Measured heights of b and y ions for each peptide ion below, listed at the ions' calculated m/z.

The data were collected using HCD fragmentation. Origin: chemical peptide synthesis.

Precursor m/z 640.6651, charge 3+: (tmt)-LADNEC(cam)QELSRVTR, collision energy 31
175.119 63 y1
266.172 3 y4++
276.167 9 y2
309.688 3 y5++
343.254 23 b1
366.230 39 y6++
375.235 12 y3
414.291 14 b2
430.751 4 y7++
494.780 7 y8++
529.318 72 b3
531.336 1 y4
574.796 57 y9++
618.368 3 y5
643.361 20 b4
696.338 100 y11++
731.452 3 y6
753.852 9 y12++
772.404 48 b5
789.370 28 y13++
822.914 9 b12++
873.438 42 b13++
932.435 11 b6
988.553 1 y8
1060.493 3 b7
1189.536 11 b8

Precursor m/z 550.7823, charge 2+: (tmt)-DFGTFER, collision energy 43
175.119 100 y1
304.162 7 y2
345.197 50 b1
451.230 6 y3
492.266 16 b2
549.287 36 b3
552.278 3 y4
609.299 8 y5
650.335 47 b4
756.367 65 y6
797.403 12 b5
926.446 7 b6

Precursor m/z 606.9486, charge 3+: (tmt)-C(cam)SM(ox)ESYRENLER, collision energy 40
175.119 100 y1
304.162 9 y2
390.201 19 b1
408.720 3 y6++
417.246 8 y3
477.233 25 b2
490.251 10 y7++
531.289 24 y4
533.767 34 y8++
598.289 12 y9++
624.268 6 b3
644.779 1 b8++
660.331 32 y5
701.800 7 b9++
753.311 4 b4
758.342 11 b10++
822.863 2 b11++
840.343 2 b5
1003.406 1 b6

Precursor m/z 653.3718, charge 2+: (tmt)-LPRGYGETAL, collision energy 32
132.102 18 y1
203.139 28 y2
304.187 7 y3
343.254 72 b1
408.750 6 b5++
437.261 5 b6++
501.782 75 b7++
552.306 64 b8++
587.825 100 b9++
596.408 4 b3
710.336 1 y7
816.493 1 b5
963.489 44 y9
1002.557 7 b7
1103.605 6 b8
1174.642 4 b9

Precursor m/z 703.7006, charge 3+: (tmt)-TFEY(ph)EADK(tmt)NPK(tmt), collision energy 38
331.218 24 b1
376.276 12 y1
472.818 100 y4++
473.328 94 y2
478.286 10 b2
530.332 9 y5++
565.850 15 y6++
587.371 11 y3
607.329 11 b3
630.372 3 y7++
751.886 5 y8++
761.865 4 b8++
816.408 2 y9++
818.887 11 b9++
850.359 2 b4
889.942 8 y10++
944.629 2 y4
979.401 4 b5
1050.438 2 b6
1165.465 14 b7

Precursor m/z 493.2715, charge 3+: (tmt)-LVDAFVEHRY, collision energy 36
238.124 4 y3++
338.182 7 y2
343.254 13 b1
352.180 3 y5++
425.714 1 y6++
442.323 12 b2
461.233 1 y7++
475.241 40 y3
557.350 100 b3
604.284 46 y4
628.387 75 b4
703.352 36 y5
775.455 30 b5
850.421 8 y6
874.524 2 b6
921.458 2 y7
1036.485 1 y8

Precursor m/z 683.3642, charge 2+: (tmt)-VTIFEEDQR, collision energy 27
175.119 4 y1
303.178 100 y2
329.239 14 b1
418.204 4 y3
430.286 6 b2
543.370 9 b3
547.247 6 y4
676.290 1 y5
690.439 8 b4
819.481 15 b5
823.358 5 y6
936.442 4 y7
948.524 10 b6
1037.490 17 y8
1063.551 91 b7
1191.609 4 b8

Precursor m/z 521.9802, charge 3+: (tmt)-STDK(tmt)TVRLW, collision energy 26
205.097 10 y1
317.202 3 b1
318.181 6 y2
445.771 9 b4++
496.295 12 b5++
516.332 100 y6++
533.277 39 b3
545.829 17 b6++
573.845 3 y7++
624.369 12 y8++

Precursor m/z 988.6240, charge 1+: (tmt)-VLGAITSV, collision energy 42
205.118 3 y2
329.239 100 b1
442.323 37 b2
499.344 83 b3
570.381 42 b4
683.465 5 b5
784.513 1 b6

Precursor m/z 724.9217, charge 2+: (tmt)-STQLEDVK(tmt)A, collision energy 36
317.202 38 b1
418.250 24 b2
447.313 46 y2
546.308 24 b3
546.381 98 y3
659.393 28 b4
661.408 20 y4
680.398 46 b8++
788.435 26 b5
790.451 27 y5
903.462 100 b6
1002.531 23 b7
1132.641 13 y8

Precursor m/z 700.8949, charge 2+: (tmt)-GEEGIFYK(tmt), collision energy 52
287.192 58 b1
376.276 31 y1
416.234 74 b2
539.339 13 y2
545.277 78 b3
602.298 100 b4
686.407 5 y3
715.382 10 b5
862.451 1 b6

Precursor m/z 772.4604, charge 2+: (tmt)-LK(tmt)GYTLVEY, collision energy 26
182.081 2 y1
311.124 3 y2
343.254 3 b1
410.192 2 y3
460.802 6 b4++
511.326 22 b5++
567.868 70 b6++
617.402 100 b7++
681.924 95 b8++
700.512 2 b2
920.597 2 b4
1021.645 3 b5
1134.729 4 b6
1201.667 1 y8
1233.797 4 b7

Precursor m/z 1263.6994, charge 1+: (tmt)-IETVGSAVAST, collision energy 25
343.254 13 b1
472.297 23 b2
573.345 25 b3
672.413 61 b4
691.362 2 y8
729.434 21 b5
792.410 2 y9
816.466 31 b6
887.504 61 b7
921.452 3 y10
986.572 100 b8
1057.609 69 b9
1144.641 40 b10

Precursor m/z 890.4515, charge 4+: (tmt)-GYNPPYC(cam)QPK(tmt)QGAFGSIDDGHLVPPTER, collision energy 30
175.119 10 y1
450.255 3 b2
474.767 3 y8++
502.262 6 y4
503.277 6 y9++
560.791 6 y10++
564.298 26 b3
599.315 100 y5
698.383 39 y6
811.467 29 y7
820.407 3 y15++
832.437 6 b10++
896.466 6 b11++
916.780 29 b21+++
921.467 6 b6
954.474 26 b22+++
960.496 6 b13++
987.497 32 b23+++
999.169 3 y25+++
1005.548 3 y9
1034.030 10 b14++
1081.497 3 b7
1106.057 6 b16++
1175.621 3 y20++
1209.556 3 b8
1220.112 10 b18++
1235.601 6 y11
1277.625 13 b19++
1306.136 19 b20++